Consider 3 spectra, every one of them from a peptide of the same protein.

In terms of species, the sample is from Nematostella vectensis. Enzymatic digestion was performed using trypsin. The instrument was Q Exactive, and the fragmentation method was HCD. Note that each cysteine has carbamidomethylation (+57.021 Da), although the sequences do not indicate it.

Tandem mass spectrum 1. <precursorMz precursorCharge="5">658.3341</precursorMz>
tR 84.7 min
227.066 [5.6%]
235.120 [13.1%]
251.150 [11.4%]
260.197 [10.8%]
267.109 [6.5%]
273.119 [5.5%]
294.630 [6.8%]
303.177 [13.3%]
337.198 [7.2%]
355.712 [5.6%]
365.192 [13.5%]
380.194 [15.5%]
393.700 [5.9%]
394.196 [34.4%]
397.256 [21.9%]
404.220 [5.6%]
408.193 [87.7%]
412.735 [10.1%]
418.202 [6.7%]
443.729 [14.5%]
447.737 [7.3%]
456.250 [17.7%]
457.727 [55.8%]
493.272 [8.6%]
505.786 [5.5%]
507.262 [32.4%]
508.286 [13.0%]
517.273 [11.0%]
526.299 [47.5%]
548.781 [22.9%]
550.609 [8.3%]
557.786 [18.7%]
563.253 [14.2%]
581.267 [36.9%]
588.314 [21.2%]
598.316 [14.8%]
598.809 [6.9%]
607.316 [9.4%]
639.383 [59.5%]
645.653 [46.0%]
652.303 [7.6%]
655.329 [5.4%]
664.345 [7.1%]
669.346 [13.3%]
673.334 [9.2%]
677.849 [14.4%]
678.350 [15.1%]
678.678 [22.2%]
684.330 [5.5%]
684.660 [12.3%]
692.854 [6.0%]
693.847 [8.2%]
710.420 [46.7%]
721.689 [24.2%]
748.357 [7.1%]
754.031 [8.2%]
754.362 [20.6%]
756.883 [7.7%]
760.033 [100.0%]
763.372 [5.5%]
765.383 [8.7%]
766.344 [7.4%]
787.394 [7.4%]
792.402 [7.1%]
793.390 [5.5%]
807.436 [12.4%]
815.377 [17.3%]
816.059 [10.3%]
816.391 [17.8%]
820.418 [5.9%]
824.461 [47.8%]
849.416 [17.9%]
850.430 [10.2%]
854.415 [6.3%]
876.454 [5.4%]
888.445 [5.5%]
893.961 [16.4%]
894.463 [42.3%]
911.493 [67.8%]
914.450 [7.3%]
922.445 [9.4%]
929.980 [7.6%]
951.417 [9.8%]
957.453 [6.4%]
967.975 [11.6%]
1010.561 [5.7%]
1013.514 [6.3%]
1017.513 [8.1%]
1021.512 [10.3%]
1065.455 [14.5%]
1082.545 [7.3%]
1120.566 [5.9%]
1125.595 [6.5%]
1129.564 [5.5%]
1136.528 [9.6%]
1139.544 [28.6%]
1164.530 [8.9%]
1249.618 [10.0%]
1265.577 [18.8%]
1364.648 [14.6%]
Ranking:
#1 GAVHSEPHVVTVNGQHLGDVEDVSNAIEHLK	very high
Peaks accounted for: 760.033 = b22³⁺; 408.193 = b8²⁺; 911.493 = y8; 639.383 = y5; 457.727 = b9²⁺; 824.461 = y7; 526.299 = y4; 710.420 = y6; 645.653 = b19³⁺; 894.463 = y8-NH3; 581.267 = b6; 507.262 = b10²⁺; 1139.544 = b22²⁺; 721.689 = b21³⁺; 548.781 = b11-H2O²⁺; 678.678 = b20³⁺; 397.256 = y3; 557.786 = b11²⁺; 456.250 = y8²⁺; 815.377 = b8; 380.194 = int(IEH); 598.316 = b12-H2O²⁺; 563.253 = b6-H2O; 365.192 = b4; 235.120 = int(PH); 508.286 = y4-H2O; 807.436 = y7-NH3; 967.975 = b19²⁺; 251.150 = int(HL); 260.197 = y2; 412.735 = y7²⁺; 607.316 = b12²⁺; 550.609 = b16³⁺; 1017.513 = b20²⁺; 756.883 = b15²⁺; 447.737 = y8-NH3²⁺; 914.450 = b9; 337.198 = a4; 664.345 = b13²⁺; 267.109 = int(EH); 1125.595 = y10; 1013.514 = b10; 692.854 = b14²⁺; 1010.561 = y9; 355.712 = y6²⁺; 404.220 = y7-NH3²⁺; 888.445 = y16²⁺; 273.119 = int(SNA); 1129.564 = y21-NH3²⁺; 505.786 = y9²⁺; 763.372 = y14²⁺; 655.329 = b13-H2O²⁺

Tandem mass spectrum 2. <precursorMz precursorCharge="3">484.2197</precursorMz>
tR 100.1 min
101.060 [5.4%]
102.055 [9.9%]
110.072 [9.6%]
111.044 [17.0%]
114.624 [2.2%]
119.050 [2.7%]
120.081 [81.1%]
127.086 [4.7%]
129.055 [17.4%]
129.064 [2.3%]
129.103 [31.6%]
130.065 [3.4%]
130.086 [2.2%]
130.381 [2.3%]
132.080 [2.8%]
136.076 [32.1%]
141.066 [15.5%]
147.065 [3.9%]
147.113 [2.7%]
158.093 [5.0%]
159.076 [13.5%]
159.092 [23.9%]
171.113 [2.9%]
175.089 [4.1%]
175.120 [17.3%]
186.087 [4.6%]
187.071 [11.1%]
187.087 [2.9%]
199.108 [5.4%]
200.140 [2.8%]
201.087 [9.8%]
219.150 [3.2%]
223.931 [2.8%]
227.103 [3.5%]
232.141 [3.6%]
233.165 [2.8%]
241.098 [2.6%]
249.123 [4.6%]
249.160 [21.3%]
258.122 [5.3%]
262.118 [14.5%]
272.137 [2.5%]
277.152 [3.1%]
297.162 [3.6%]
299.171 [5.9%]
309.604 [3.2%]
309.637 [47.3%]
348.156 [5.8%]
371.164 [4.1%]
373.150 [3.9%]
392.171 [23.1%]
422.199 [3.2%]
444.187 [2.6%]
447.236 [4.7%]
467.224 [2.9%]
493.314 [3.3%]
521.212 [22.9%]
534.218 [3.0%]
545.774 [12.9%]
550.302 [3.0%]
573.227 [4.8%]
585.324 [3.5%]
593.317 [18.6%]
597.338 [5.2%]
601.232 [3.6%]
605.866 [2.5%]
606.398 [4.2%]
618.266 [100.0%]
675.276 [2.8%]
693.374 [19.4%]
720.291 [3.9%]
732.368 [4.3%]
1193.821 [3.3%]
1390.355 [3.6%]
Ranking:
#1 GEWAEFLPECGR	very high
Peaks accounted for: 618.266 = y5; 120.081 = immonium F; 309.637 = y5²⁺; 159.092 = immonium W; 392.171 = y3; 521.212 = y4; 175.120 = y1; 159.076 = a2; 187.071 = b2; 102.055 = immonium E; 201.087 = int(AE); 348.156 = int(AEF); 199.108 = int(PE-CO); 258.122 = int(WA); 158.093 = y1-NH3; 573.227 = b5; 373.150 = b3; 232.141 = y2; 227.103 = int(PE); 422.199 = y10³⁺; 444.187 = b4

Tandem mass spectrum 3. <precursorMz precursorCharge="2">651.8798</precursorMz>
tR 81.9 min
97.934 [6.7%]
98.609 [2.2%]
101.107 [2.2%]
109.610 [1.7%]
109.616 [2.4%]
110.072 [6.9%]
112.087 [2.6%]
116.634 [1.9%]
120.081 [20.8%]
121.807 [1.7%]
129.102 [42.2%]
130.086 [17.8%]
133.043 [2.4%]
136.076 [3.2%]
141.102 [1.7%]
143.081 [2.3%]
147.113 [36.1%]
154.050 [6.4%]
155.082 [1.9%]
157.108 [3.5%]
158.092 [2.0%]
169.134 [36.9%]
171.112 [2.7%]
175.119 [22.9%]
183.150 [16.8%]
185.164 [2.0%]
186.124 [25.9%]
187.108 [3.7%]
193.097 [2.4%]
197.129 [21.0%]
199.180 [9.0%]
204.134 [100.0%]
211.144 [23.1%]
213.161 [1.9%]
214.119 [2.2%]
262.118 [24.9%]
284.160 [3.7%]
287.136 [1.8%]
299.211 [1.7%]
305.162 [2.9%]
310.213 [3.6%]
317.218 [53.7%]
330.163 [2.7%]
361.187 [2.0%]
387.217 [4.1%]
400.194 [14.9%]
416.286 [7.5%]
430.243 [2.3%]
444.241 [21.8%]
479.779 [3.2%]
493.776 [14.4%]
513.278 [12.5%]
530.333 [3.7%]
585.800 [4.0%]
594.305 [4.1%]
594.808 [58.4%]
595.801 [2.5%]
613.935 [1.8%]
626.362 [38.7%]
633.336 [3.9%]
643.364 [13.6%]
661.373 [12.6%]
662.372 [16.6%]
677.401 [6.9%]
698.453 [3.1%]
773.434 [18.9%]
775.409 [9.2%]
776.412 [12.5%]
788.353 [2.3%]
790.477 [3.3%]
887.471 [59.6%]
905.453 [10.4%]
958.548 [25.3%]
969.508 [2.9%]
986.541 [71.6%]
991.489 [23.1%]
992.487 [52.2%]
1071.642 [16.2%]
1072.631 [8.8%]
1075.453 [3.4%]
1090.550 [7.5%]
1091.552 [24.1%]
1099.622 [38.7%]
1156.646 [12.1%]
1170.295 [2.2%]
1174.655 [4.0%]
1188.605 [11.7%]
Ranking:
#1 RQDIIFNVIGK	very high
Peaks accounted for: 204.134 = y2; 986.541 = b8; 887.471 = b7; 317.218 = y3; 129.102 = y1-H2O; 626.362 = b5; 1099.622 = b9; 147.113 = y1; 186.124 = y2-H2O; 958.548 = a8; 262.118 = int(FN); 444.241 = b7²⁺; 120.081 = immonium F; 773.434 = b6; 130.086 = y1-NH3; 400.194 = b3; 493.776 = b8²⁺; 643.364 = parent-NH3²⁺; 513.278 = b4; 1156.646 = b10; 416.286 = y4; 677.401 = y6; 387.217 = b6²⁺; 530.333 = y5; 187.108 = y2-NH3; 790.477 = y7; 969.508 = b8-NH3; 171.112 = int(IG); 112.087 = immonium R-NH3; 101.107 = immonium K; 214.119 = int(NV); 361.187 = int(FNV); 185.164 = int(VI-CO); 213.161 = int(VI)

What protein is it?
VWFA domain-containing protein (NEMVEDRAFT_v1g225879, A8DW18).

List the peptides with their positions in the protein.
GEWAEFLPECGR (18-29), GAVHSEPHVVTVNGQHLGDVEDVSNAIEHLK (93-123), RQDIIFNVIGK (180-190).

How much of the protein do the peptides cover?
25% of the sequence (54 out of 219 residues).